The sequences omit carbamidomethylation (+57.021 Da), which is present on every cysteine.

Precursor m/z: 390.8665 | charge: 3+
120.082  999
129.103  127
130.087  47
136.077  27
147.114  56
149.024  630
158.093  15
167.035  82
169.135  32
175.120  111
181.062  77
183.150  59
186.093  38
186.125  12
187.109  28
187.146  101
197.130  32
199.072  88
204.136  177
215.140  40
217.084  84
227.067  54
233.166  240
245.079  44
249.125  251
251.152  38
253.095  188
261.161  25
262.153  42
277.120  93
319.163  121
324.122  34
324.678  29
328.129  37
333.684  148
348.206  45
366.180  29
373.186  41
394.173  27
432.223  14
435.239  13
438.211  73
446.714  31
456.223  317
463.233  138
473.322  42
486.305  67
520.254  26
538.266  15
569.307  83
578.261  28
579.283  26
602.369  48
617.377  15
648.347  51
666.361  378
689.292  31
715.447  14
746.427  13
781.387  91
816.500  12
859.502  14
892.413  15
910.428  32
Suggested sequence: LFEDPLHDGK
Match confidence: firm, 99%
Other contenders: nothing close
PTMs: none
Calculated monoisotopic mass: 1169.5717 Da
Mass error: +5.1 ppm
Bonds covered: 8 of 9
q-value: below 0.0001
Residues the ladder does not order: L1-F2
Peak identities: {"immonium F": 120.08, "y1-H2O": 129.10, "y1-NH3": 130.09, "y1": 147.11, "y2-H2O": 186.13, "y2-NH3": 187.11, "y2": 204.14, "int. ED-CO": 217.08, "int. ED-H2O": 227.07, "a2": 233.17, "int. ED": 245.08, "int. FE-CO": 249.13, "int. LH": 251.15, "int. HD": 253.10, "b2": 261.16, "int. FE": 277.12, "y3": 319.16, "y6-H2O^2": 324.68, "y6^2": 333.68, "int. PLH": 348.21, "int. LHD": 366.18, "y4-H2O": 438.21, "y8-H2O^2": 446.71, "y4": 456.22, "int. DPLH": 463.23, "y9-H2O^2": 520.25, "y5": 569.31, "y6-H2O": 648.35, "y6": 666.36, "y7": 781.39, "y8-H2O": 892.41, "y8": 910.43}

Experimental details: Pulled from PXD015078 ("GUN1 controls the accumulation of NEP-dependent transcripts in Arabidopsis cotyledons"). The biological material was derived from Arabidopsis thaliana. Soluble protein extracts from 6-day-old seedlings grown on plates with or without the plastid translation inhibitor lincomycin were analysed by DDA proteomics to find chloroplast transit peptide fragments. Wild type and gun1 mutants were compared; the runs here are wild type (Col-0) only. Conditions of this sample: strain: Col-0; genotype: wild type; material: seedlings (cotyledons); treatment: lincomycin; time: 6 days after sowing; extract: soluble protein fraction. Digestion was done with trypsin. Run on Q Exactive.